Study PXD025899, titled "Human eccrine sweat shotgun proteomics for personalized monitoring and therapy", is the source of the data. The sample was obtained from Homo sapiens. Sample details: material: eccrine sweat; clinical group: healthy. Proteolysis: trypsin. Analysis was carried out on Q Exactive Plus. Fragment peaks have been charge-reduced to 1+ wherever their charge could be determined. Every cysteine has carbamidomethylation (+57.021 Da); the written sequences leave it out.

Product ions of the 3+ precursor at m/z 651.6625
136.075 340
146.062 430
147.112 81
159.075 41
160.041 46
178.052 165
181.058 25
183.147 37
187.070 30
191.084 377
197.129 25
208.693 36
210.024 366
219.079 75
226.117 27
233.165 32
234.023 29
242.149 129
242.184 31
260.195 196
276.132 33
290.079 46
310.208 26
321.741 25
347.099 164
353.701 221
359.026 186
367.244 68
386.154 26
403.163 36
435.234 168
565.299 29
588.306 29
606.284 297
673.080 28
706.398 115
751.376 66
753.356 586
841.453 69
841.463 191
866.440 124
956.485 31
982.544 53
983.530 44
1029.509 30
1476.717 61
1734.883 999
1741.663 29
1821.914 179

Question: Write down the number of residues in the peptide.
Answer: 16 residues long.

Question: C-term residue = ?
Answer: Lysine (K).

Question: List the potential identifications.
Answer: MSPLRPQNYLFGCELK (confidence 99%)

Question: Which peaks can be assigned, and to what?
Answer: 147.11 -> y1, 260.20 -> y2, 606.28 -> y5, 753.36 -> y6, 866.44 -> y7, 1029.51 -> y8, 1734.88 -> y14, 1821.91 -> y15, 219.08 -> b2, 242.18 -> y2-H2O, 191.08 -> a2, 226.12 -> int PQ, 290.08 -> int CE, 347.10 -> int GCE, 367.24 -> int PLR, 403.16 -> int CEL, 706.40 -> int PLRPQN, 136.08 -> immonium Y

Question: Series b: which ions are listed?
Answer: b2.

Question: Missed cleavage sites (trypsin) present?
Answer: There are none.

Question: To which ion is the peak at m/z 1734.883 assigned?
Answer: Peak m/z 1734.883 -> y14: the last 14 residues (PLRPQNYLFGCELK), charge 1+.